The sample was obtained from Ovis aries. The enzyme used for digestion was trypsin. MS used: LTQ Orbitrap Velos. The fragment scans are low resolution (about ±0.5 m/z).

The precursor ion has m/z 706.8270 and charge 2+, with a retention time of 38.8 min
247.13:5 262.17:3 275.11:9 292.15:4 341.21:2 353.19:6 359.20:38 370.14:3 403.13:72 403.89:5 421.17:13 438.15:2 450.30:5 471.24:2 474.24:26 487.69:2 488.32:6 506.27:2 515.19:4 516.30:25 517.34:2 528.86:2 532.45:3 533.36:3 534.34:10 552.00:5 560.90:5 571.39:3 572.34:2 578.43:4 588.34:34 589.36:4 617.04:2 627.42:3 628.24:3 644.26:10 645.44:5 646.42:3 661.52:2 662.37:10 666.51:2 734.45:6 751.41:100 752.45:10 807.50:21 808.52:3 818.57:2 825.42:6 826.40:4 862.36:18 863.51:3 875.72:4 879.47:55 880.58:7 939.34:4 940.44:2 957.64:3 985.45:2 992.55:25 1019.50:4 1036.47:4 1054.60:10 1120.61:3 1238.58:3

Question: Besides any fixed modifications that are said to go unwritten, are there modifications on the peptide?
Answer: No, there is none to report.

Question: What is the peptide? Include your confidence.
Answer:
#1 EYQLQYNDPSR - 99%

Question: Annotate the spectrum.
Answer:
262.17 → y2
275.11 → b2-H2O
341.21 → y3-H2O
359.20 → y3
403.13 → b3-H2O
421.17 → b3
474.24 → y4
506.27 → a4
516.30 → b4-H2O
534.34 → b4
560.90 → y9++
571.39 → y5-NH3
588.34 → y5
589.36 → y5 iso1
644.26 → b5-H2O
662.37 → b5
734.45 → y6-NH3
751.41 → y6
752.45 → y6 iso1
807.50 → b6-H2O
825.42 → b6
826.40 → b6 iso1
862.36 → y7-NH3
863.51 → y7-NH3 iso1
879.47 → y7
880.58 → y7 iso1
939.34 → b7
940.44 → b7 iso1
992.55 → y8
1036.47 → b8-H2O
1054.60 → b8
1120.61 → y9
1238.58 → b10

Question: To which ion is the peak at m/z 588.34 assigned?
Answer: m/z 588.34 is labelled y5, which refers to the last 5 residues (NDPSR), charge 1+.

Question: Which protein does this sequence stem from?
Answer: NADH dehydrogenase [ubiquinone] 1 beta subcomplex subunit 4 (JEQ12_001402, A0A6P3E071), residues 46 to 56 (not unique: other genes encoding it, 1).

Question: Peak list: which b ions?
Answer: b3, b4, b5, b6, b7, b8 and b10.